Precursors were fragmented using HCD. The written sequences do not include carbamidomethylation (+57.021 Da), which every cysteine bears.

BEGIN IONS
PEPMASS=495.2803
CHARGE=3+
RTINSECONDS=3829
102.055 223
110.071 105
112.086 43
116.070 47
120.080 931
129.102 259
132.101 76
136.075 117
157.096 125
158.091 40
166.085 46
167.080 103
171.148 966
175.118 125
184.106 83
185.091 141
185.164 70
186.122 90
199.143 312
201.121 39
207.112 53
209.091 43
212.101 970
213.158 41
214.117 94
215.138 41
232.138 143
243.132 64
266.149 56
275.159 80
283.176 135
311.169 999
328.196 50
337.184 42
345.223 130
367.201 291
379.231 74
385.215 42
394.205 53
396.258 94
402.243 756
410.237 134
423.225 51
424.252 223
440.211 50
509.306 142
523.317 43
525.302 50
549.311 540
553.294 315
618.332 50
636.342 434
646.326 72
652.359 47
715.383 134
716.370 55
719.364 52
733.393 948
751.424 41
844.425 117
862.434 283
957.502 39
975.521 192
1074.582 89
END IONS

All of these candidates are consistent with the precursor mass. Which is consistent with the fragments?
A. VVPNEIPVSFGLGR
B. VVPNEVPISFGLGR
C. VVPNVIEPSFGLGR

C.

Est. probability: 99%
Explained peaks: 102.055 -> E immonium | 112.086 -> R-NH3 immonium | 120.080 -> F immonium | 157.096 -> internal PS-CO | 158.091 -> y1-NH3 | 167.080 -> internal PS-H2O | 171.148 -> a2 | 175.118 -> y1 | 184.106 -> internal PN-CO | 185.091 -> internal PS | 185.164 -> internal VI-CO | 186.122 -> internal NV-CO | 199.143 -> b2 | 212.101 -> internal PN | 213.158 -> internal VI | 214.117 -> internal NV | 215.138 -> internal IE-CO | 232.138 -> y2 | 243.132 -> internal IE | 275.159 -> y5^2 | 311.169 -> internal VPN | 328.196 -> y3-NH3 | 345.223 -> y3 | 367.201 -> y7^2 | 385.215 -> y4-NH3 | 402.243 -> y4 | 410.237 -> b4 | 424.252 -> internal PNVI | 509.306 -> b5 | 549.311 -> y5 | 553.294 -> internal PNVIE | 618.332 -> y6-H2O | 636.342 -> y6 | 715.383 -> y7-H2O | 716.370 -> y7-NH3 | 733.393 -> y7 | 751.424 -> b7 | 844.425 -> y8-H2O | 862.434 -> y8 | 957.502 -> y9-H2O | 975.521 -> y9 | 1074.582 -> y10